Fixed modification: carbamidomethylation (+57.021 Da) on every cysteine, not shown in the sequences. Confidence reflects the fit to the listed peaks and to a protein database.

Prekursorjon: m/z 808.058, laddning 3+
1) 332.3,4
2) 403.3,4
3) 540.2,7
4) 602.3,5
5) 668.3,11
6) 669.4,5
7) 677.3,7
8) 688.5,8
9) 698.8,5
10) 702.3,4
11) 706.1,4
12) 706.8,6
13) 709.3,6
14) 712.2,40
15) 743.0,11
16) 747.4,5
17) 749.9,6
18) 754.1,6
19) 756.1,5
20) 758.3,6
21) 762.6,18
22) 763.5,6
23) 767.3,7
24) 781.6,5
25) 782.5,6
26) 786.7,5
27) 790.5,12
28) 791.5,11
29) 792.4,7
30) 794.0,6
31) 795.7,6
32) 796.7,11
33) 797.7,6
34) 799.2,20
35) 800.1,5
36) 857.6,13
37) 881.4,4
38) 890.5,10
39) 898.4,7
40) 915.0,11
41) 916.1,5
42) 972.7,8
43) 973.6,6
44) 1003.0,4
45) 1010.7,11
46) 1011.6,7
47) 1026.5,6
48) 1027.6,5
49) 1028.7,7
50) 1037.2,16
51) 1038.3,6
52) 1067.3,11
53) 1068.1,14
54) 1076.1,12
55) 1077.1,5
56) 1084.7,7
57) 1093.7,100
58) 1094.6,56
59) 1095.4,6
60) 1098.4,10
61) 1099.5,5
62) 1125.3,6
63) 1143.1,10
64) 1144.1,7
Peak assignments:
ion	m/z
y4	540.2
y5	668.3
y6	767.3
y7	898.4
y8	1026.5
y12 2+	743.0
y14 2+	857.6
y15 2+	915.0
y17 2+	1037.2
y18 2+	1093.7
y19 2+	1143.1
b6	709.3
b12 2+	698.8
b17 2+	1010.7
b18 2+	1076.1
y19 3+ or b13 2+	762.6
b9 or b18-H2O 2+	1067.3
y5 isotope	669.4
First choice: HVLEDDKTETEVQMVQHMPR - 0.90
Modifications: none | Calculated monoisotopic mass: 2421.1417 Da | Explained intensity: 41% | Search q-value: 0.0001 | Order taken from the database: E4-D5, K7-T8, E9-V12, P19-R20

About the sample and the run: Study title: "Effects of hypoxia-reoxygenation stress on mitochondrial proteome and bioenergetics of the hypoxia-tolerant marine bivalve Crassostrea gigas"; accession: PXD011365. Sample origin: Magallana gigas. The sample: material: gill mitochondria; extract: phosphoprotein-enriched mitochondrial proteins. The peptides result from digestion with trypsin. Fragment tolerance: 0.5 m/z.